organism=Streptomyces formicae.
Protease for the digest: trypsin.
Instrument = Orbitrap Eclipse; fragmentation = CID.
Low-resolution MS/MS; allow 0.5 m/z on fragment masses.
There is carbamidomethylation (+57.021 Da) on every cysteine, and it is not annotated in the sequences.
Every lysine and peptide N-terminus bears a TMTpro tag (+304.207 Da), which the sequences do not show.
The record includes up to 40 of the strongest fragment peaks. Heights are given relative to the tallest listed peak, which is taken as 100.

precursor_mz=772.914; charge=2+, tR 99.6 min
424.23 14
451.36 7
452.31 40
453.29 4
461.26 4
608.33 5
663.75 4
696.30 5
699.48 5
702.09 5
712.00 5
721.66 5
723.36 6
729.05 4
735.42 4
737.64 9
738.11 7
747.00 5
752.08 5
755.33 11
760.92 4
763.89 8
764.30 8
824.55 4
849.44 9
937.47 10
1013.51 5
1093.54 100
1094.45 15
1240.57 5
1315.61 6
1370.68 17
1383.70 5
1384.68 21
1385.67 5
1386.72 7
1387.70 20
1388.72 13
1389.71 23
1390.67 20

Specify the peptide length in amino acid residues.
11 residues long.

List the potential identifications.
FPFGALFGNDR
Conf.: 99%
Other candidates: -

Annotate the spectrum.
m/z 1093.54: y10
m/z 452.31: b1
m/z 1370.68: b10
m/z 1094.45: y10 13C
m/z 424.23: a1
m/z 937.47: b6
m/z 849.44: y8
m/z 763.89: precursor-H2O++
m/z 608.33: y5
m/z 696.30: b3
m/z 461.26: y4
m/z 824.55: b5
m/z 735.42: b4-H2O
m/z 453.29: b1 13C

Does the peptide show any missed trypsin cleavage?
None were missed.